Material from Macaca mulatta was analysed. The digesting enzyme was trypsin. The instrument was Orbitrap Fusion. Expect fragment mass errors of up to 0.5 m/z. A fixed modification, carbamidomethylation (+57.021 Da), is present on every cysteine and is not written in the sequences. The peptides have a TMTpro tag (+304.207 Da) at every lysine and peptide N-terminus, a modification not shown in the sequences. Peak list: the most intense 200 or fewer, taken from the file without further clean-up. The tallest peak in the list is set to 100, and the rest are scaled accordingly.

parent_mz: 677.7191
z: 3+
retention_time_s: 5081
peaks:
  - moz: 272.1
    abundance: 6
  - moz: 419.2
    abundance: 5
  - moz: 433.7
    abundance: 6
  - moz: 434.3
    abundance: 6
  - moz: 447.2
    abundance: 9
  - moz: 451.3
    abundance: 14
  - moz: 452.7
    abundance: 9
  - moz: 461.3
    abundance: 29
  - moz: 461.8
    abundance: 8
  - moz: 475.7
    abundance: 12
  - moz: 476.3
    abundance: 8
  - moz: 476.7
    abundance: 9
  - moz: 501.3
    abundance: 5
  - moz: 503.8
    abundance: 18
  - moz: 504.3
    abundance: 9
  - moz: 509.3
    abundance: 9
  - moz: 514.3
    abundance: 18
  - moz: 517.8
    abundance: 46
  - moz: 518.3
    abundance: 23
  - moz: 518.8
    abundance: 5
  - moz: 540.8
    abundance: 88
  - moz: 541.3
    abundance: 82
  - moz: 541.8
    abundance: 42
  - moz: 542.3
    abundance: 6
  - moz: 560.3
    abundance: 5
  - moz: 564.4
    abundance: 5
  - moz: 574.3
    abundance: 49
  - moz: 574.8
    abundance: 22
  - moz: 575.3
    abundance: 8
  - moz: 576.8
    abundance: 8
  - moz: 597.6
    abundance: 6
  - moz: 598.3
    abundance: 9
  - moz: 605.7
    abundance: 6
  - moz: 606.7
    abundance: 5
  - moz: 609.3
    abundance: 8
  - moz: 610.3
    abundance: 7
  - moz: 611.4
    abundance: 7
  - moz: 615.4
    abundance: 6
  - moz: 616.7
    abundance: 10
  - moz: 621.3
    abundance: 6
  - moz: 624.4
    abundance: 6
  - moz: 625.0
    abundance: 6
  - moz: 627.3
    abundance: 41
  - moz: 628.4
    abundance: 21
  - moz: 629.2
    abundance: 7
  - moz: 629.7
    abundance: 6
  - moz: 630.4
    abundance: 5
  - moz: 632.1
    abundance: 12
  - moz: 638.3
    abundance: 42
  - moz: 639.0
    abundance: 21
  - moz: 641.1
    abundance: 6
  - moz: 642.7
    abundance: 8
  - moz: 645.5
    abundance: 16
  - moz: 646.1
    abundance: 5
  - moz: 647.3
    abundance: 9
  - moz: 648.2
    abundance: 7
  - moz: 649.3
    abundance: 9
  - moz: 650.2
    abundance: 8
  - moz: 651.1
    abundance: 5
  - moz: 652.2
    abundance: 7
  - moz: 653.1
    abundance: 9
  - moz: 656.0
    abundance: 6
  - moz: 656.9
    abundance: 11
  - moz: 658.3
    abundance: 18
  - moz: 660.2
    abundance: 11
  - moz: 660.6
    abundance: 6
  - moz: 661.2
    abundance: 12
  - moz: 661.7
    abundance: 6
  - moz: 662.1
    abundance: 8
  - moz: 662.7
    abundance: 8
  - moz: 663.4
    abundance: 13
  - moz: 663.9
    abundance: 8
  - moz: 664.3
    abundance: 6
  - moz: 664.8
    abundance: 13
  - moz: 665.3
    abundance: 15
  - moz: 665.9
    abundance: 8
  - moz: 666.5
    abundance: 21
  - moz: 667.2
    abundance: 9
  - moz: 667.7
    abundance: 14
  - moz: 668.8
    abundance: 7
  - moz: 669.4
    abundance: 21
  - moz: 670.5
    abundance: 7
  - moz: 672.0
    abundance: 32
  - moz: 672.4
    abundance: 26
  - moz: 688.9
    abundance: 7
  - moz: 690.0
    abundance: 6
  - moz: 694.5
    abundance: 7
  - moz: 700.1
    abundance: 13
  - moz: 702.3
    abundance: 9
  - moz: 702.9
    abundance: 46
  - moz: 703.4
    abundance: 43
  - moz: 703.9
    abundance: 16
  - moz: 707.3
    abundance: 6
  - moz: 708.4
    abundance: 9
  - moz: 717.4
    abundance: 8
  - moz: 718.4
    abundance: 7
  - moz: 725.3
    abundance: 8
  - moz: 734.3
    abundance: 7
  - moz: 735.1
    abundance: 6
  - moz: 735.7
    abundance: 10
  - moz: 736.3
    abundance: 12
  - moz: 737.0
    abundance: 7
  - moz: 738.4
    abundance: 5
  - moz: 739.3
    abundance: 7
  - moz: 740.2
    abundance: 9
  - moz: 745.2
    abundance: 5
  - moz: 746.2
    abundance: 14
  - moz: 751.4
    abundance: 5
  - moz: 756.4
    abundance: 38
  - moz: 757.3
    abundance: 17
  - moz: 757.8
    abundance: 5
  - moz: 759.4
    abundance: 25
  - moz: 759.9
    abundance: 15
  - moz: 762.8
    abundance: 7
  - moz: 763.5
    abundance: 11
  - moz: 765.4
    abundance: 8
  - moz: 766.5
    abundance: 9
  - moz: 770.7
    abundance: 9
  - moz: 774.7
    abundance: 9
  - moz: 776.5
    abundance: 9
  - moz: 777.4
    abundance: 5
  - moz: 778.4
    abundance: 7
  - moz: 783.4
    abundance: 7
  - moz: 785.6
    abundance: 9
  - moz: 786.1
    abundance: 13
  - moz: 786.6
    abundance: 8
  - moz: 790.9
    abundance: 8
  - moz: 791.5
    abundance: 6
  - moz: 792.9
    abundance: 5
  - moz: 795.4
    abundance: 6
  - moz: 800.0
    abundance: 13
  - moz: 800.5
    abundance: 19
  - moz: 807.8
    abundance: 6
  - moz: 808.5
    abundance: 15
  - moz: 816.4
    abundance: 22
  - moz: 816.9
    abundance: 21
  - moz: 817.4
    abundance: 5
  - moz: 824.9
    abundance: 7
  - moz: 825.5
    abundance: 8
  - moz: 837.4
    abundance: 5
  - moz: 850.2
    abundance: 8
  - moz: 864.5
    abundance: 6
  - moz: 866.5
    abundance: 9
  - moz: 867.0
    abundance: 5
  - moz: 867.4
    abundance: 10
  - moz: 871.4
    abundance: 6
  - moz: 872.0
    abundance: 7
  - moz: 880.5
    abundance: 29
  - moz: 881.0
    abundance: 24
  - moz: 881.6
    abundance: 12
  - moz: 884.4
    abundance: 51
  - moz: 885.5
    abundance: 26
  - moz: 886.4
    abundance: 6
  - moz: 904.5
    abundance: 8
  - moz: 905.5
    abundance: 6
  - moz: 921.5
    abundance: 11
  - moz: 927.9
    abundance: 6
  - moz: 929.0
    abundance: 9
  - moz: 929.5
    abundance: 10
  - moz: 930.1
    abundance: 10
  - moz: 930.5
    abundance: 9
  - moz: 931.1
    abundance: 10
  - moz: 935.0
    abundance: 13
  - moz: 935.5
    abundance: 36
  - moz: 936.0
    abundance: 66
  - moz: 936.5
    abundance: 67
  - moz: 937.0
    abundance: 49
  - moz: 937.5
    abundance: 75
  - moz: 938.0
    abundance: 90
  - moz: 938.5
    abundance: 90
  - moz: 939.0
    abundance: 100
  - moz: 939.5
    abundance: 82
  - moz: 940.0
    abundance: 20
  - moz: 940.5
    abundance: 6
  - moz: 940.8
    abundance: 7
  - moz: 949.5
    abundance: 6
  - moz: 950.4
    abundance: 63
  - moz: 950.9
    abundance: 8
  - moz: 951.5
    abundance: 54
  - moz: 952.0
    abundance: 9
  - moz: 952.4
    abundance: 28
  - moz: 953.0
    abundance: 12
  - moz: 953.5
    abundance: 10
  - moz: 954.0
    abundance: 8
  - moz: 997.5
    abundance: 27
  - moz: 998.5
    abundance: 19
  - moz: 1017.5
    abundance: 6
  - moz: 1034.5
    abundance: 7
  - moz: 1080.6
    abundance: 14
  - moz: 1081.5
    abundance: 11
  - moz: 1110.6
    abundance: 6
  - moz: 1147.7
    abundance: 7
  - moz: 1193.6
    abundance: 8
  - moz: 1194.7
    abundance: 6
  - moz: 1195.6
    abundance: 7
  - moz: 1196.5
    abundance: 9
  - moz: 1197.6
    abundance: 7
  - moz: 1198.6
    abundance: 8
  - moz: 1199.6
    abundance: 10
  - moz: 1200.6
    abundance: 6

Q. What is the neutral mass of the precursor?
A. Neutral mass: 2030.135 Da; formula: (m/z − 1.00728) × 3.

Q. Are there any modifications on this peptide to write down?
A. No reportable modification.

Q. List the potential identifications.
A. RGFQQLLQELNQPR
Match probability: 99%

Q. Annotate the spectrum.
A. 884.4: y7, 574.3: b7^2, 517.8: b6^2, 702.9: b9^2, 638.3: b8^2, 627.3: y5, 756.4: y6, 672.0: prec-H2O^3, 880.5: b12^2, 461.3: b1 or b5^2, 997.5: y8, 885.5: y7+i, 759.4: b10^2, 518.3: b2, 816.4: b11^2, 628.4: y5+i, 998.5: y8+i, 514.3: y4, 757.3: y6+i, 665.3: b3, 786.1: y13^2, 921.5: b5, 929.0: b13^2, 1034.5: b6, 1147.7: b7, 1110.6: y9, 272.1: y2